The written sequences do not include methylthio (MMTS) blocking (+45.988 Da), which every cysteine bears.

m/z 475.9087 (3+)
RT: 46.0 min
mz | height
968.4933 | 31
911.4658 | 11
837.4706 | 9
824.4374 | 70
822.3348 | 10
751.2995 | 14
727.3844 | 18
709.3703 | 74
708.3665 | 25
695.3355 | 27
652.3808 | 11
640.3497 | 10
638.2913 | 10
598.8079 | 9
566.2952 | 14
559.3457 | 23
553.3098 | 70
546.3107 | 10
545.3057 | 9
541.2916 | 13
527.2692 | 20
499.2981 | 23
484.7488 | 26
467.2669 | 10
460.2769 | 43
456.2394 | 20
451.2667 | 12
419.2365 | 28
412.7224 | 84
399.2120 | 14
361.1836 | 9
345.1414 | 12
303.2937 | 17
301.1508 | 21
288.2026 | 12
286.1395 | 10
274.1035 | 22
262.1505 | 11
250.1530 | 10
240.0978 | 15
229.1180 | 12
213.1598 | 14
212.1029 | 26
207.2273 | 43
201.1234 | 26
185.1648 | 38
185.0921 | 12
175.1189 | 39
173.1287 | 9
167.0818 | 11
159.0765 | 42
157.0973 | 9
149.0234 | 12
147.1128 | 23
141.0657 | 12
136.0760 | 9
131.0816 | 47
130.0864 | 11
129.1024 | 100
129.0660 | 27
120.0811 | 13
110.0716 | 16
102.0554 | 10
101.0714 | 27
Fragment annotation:
ion	m/z
y1 +R	175.1189
y2 +S	262.1505
y3 +H	399.2120
y4 +Q	527.2692
y5 +L	640.3497
y6 +S	727.3844
y7 +P	824.4374
y7++	412.7224
y8 +S	911.4658
y8++	456.2394
y9 +G	968.4933
y9++	484.7488
y10++ +L	541.2916
y11++ +D	598.8079
b2 +AS	159.0765
b4 +AD	345.1414
y6-H2O	709.3703
b2-H2O	141.0657
b3-H2O	212.1029
a2	131.0816
int SP-CO	157.0973
int SP-H2O	167.0818
int SL-CO	173.1287
int SP	185.0921
int SL	201.1234
int DL	229.1180
int SAD	274.1035
int DLG	286.1395
Imm-Q	101.0714
Imm-H	110.0716
Best candidate: ASADLGSPSLQHSR (99%)
Chemical formula: C58H96N20O22; Bonds covered: 12 of 13; From protein: E3 ubiquitin-protein ligase TRIP12 (Trip12, G5E870); Specificity: one end was not made by the enzyme; Stretches of unproven order: A1-S2

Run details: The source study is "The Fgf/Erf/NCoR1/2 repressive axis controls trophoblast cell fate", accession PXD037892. The biological material was derived from Mus musculus. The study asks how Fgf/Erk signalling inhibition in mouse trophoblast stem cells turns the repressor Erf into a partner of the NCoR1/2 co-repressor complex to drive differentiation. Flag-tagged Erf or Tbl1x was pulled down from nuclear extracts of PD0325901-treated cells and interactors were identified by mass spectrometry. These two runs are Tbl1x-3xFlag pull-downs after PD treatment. The sample was digested using trypsin. For these spectra the fragmentation method was HCD.